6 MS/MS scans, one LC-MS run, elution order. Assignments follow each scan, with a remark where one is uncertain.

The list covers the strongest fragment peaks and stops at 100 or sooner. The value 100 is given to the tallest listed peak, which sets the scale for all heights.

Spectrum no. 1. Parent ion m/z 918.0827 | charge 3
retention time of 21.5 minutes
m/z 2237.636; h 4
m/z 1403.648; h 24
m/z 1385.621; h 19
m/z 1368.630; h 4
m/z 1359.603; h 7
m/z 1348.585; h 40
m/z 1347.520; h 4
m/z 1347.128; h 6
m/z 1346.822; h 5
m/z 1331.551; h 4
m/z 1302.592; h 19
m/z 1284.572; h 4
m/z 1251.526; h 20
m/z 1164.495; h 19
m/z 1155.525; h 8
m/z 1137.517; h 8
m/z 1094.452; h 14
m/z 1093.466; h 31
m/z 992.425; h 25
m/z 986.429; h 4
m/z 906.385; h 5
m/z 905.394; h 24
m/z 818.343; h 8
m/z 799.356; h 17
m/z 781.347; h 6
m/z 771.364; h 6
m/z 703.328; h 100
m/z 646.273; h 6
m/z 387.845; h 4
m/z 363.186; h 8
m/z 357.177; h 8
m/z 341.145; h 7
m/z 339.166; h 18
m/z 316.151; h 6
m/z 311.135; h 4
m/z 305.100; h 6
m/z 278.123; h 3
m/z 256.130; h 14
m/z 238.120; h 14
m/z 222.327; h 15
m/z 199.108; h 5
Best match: SVESTASHPTGTFTPSATSSDPNESEK at M+1 (almost certain)
Modifications: none
Chemical formula: C113H175N31O49
Matched intensity: 80%
Backbone bonds with an ion: 13 of 26
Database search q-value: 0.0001
Peak annotations:
703.328 → y6
1348.585 → y13
1093.466 → y10
992.425 → y9
905.394 → y8
1403.648 → b14
1251.526 → y12
1385.621 → b14-H2O
1302.592 → b13
1164.495 → y11
799.356 → b8
256.130 → internal-PTG
238.120 → internal-PTG-H2O
818.343 → y7
1155.525 → b12
363.186 → y3
1137.517 → b12-H2O
357.177 → internal-PTGT
341.145 → internal-PNE
771.364 → a8
781.347 → b8-H2O
316.151 → b3
199.108 → internal-PT
1284.572 → b13-H2O
1331.551 → y13-NH3

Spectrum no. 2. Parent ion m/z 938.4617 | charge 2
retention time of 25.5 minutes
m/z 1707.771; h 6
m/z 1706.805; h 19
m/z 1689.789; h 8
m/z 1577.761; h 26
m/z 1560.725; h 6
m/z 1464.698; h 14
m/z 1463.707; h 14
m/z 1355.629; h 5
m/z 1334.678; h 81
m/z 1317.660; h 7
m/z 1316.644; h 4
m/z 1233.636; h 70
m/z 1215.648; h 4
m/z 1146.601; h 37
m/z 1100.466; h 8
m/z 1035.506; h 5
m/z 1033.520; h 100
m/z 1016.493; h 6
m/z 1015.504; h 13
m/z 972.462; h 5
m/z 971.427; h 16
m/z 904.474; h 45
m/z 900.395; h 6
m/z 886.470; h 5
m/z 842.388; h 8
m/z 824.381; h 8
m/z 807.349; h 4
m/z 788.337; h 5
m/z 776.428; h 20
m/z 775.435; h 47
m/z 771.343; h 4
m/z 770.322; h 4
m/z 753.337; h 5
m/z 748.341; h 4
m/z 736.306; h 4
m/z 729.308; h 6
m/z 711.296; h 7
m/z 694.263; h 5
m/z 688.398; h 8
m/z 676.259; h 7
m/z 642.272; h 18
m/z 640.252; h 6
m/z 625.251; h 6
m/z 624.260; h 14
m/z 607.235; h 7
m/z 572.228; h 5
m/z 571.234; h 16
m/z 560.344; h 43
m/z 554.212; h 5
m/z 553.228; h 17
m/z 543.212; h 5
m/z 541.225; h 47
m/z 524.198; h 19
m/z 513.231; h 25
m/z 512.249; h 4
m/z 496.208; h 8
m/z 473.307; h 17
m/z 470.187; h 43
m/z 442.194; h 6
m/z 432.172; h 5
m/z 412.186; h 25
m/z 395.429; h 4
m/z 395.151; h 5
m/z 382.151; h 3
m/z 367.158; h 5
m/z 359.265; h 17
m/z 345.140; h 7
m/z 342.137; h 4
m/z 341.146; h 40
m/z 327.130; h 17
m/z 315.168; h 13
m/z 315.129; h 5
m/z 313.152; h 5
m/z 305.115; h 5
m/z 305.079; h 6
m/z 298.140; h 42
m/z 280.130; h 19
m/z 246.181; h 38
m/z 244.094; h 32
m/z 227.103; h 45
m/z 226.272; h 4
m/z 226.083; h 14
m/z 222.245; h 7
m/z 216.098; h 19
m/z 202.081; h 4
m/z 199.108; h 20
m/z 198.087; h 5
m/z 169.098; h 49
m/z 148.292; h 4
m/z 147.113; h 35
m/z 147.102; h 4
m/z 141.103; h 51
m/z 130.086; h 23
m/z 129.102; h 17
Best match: APENETSIEESQSNLVK at M+1 (almost certain)
Modifications: none
Chemical formula: C77H127N21O33
Matched intensity: 86%
Backbone bonds with an ion: 15 of 16
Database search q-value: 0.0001
Peak annotations:
1033.520 → y9
1334.678 → y12
1233.636 → y11
141.103 → a2
169.098 → b2
775.435 → y7
541.225 → b5
227.103 → internal-PE
904.474 → y8
470.187 → internal-PENE
560.344 → y5
298.140 → b3
341.146 → internal-PEN
246.181 → y2
1146.601 → y10
147.113 → y1
244.094 → internal-EN
1577.761 → y14
513.231 → a5
412.186 → b4
130.086 → y1-NH3
199.108 → internal-PE-CO
216.098 → internal-SQ
280.130 → b3-H2O
524.198 → b5-NH3
1706.805 → y15
642.272 → b6
473.307 → y4
129.102 → y1-H2O
359.265 → y3
327.130 → internal-NET-H2O
971.427 → b9
571.234 → internal-PENET
1464.698 → y13 13C
624.260 → b6-H2O
226.083 → internal-EN-H2O
1463.707 → y13
1015.504 → y9-H2O
315.168 → internal-SNL
1689.789 → y15-NH3
688.398 → y6
1100.466 → b10
842.388 → b8
824.381 → b8-H2O
345.140 → internal-NET
711.296 → b7-H2O
1317.660 → y12-NH3
1560.725 → y14-NH3
729.308 → b7
1016.493 → y9-NH3
625.251 → b6-NH3
198.087 → internal-SQ-H2O
395.151 → b4-NH3
432.172 → internal-NETS
886.470 → y8-H2O
202.081 → internal-SN

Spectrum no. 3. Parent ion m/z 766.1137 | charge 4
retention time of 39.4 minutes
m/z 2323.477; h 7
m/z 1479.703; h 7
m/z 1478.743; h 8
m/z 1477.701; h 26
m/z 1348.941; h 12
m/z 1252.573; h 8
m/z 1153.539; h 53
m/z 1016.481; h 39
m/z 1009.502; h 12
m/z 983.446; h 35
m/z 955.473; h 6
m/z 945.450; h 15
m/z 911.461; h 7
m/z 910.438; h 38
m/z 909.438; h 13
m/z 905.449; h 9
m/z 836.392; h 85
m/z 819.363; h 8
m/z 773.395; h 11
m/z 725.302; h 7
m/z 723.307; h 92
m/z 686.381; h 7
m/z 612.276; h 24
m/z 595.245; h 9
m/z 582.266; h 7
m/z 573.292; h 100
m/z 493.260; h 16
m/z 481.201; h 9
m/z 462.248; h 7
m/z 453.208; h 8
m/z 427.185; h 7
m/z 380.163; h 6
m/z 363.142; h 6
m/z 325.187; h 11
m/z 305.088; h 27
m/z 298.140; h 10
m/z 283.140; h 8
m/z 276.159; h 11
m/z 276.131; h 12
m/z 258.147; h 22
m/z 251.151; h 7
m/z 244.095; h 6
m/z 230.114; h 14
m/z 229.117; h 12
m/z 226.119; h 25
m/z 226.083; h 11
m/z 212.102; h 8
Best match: DDLHNQIFQTGAENPGAVHAGDSLPAEEK at M+1 (about even); or DDLHNQIFQTGAEN(+0.98)PGAVHAGDSLPAEEK (less likely); or DDLHNQIFQ(+0.98)TGAENPGAVHAGDSLPAEEK (less likely)
Peak annotations, taking the likeliest candidate:
573.292 → y5
723.307 → b6
836.392 → b7
1153.539 → y11
1016.481 → y10
983.446 → b8
1477.701 → y15
226.119 → internal-PGA
258.147 → y2-H2O
945.450 → y9
230.114 → internal-QT
229.117 → internal-DL
276.131 → internal-FQ
325.187 → internal-PGAV
773.395 → y7
276.159 → y2
298.140 → internal-PAE
595.245 → b5
481.201 → b4
453.208 → a4
1252.573 → b11-NH3
819.363 → b7-NH3
212.102 → internal-NP
251.151 → internal-LH
462.248 → internal-PGAVH
686.381 → y6

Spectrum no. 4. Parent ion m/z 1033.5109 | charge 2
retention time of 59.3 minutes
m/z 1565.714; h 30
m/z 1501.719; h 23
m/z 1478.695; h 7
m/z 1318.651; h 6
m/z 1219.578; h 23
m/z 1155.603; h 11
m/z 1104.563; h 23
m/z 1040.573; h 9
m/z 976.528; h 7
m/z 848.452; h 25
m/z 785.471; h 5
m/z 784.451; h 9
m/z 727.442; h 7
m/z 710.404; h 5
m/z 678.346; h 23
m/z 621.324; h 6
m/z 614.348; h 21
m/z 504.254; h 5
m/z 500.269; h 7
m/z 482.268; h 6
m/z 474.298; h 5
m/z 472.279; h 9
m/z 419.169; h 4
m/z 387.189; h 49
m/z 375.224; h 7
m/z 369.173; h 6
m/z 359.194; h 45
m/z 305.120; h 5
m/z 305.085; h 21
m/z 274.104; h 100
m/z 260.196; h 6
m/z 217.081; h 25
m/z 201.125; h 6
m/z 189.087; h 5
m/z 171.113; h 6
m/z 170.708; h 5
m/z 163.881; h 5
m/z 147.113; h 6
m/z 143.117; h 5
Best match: SEGLISC(+57.02)VDGAQGIGM(+15.99)VDLK at M+1 (almost certain)
Modifications: carbamidomethylation on C7 and oxidation on M16
Chemical formula: C85H145N23O32S2
Matched intensity: 89%
Backbone bonds with an ion: 16 of 19
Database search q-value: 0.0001
Peak annotations:
274.104 → b3
387.189 → b4
359.194 → a4
1565.714 → y15
848.452 → y8
217.081 → b2
1501.719 → y15-CH4SO
1104.563 → y11
678.346 → y6
1219.578 → y12
614.348 → y6-CH4SO
1155.603 → y12-CH4SO
784.451 → y8-CH4SO
472.279 → a5
1040.573 → y11-CH4SO
375.224 → y3
500.269 → b5
1478.695 → y14
976.528 → y9
369.173 → b4-H2O
147.113 → y1
482.268 → b5-H2O
260.196 → y2
621.324 → y5
1318.651 → y13
171.113 → internal-GL
201.125 → internal-IS
474.298 → y4
189.087 → a2
143.117 → internal-GL-CO

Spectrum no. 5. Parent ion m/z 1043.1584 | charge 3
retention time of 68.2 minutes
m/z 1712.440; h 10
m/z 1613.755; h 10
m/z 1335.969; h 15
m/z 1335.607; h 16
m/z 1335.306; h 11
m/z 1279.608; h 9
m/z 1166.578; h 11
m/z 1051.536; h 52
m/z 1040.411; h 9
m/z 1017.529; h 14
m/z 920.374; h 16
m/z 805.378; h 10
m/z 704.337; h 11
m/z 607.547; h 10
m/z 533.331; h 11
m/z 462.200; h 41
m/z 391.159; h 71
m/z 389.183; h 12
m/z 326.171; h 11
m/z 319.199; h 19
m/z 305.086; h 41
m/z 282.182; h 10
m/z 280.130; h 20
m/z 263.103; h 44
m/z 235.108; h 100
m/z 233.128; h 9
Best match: DFQAPLAC(+57.02)FSEDHGSIALDGPNSYTITAK at M+2 (highly likely)
Modifications: carbamidomethylation on C8
Chemical formula: C137H205N35O47S
Matched intensity: 61%
Backbone bonds with an ion: 7 of 28
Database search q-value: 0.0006
Peak annotations:
235.108 → a2
391.159 → b3
1051.536 → y10
263.103 → b2
462.200 → b4
319.199 → y3
1166.578 → y11
533.331 → y5
282.182 → internal-APL

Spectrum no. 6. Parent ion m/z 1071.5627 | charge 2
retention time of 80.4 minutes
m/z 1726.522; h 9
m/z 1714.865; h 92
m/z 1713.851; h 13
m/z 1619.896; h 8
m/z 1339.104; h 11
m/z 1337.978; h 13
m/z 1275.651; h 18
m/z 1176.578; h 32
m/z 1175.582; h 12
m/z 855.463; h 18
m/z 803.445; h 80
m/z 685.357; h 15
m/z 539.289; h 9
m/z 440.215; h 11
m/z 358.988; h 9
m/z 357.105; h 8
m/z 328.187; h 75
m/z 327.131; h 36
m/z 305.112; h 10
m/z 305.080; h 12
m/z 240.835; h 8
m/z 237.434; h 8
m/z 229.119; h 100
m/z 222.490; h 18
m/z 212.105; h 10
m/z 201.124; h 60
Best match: DIVVPNDIVAWDPSIAPYR at M+2 (more likely than not); or DIVVPN(+0.98)DIVAWDPSIAPYR at M+1 (less likely)
Peak annotations, taking the likeliest candidate:
229.119 → b2
1714.865 → y15 13C
803.445 → y7
328.187 → b3
201.124 → a2
327.131 → internal-PND
1176.578 → y10 13C
685.357 → y12-H2O^2
1713.851 → y15
1175.582 → y10
440.215 → internal-PNDI
212.105 → internal-PN

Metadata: Taxonomy: Sordaria macrospora. The study compares the proteomes of wild-type Sordaria macrospora sexual spores (ascospores) and vegetative mycelium to understand spore stress resistance. Three biological replicates per stage were analysed by label-free quantitative LC-MS after gel fractionation of each sample. Experimental condition: genotype: wild type; medium: SWG medium. The sample was digested using trypsin. Spectra from Q Exactive HF, fragmentation method HCD.